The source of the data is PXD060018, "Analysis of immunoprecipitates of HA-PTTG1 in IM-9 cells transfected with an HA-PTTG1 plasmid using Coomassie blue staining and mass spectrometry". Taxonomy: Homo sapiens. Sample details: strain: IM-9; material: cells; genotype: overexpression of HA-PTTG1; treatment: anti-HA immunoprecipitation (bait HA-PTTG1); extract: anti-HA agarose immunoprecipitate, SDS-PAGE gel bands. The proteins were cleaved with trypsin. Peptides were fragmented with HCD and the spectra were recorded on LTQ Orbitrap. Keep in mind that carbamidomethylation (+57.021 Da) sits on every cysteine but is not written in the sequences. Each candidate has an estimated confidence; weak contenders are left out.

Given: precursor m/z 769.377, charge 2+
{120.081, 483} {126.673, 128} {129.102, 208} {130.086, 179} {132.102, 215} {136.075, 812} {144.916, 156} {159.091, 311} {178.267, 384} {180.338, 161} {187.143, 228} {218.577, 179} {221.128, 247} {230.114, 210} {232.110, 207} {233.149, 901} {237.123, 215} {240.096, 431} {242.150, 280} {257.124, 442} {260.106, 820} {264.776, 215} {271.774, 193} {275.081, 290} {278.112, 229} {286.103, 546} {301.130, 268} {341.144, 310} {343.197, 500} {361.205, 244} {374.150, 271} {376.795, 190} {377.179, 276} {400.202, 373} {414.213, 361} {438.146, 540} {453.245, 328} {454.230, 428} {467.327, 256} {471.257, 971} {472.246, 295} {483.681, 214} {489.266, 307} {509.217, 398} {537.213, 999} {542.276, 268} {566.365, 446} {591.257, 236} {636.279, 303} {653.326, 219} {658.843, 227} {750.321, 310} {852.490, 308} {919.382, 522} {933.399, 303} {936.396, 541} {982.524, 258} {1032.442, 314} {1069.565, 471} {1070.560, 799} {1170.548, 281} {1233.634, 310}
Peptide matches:
#1 VCNYVNWIQQTI [99%]
Elemental formula: C69H104N18O20S | Protein: Trypsin (P00761) | Position in protein: 217-228 | Protein's organism: Sus scrofa | Precursor neutral mass: 1536.739 Da | Cleavage: one end was not made by the enzyme | Order not shown by the fragments: V1-C2
Matched peaks: y1 132.102 | y2 233.149 | y3 361.205 | y4 489.266 | b2 260.106 | b3 374.150 | b4 537.213 | b5 636.279 | b6 750.321 | b7 936.396 | y3-18 343.197 | y4-18 471.257 | b7-17 919.382 | a2 232.110 | a4 509.217 | internal-NYV 377.179 | internal-NWI 414.213 | internal-CNY 438.146 | immonium Y 136.075 | immonium W 159.091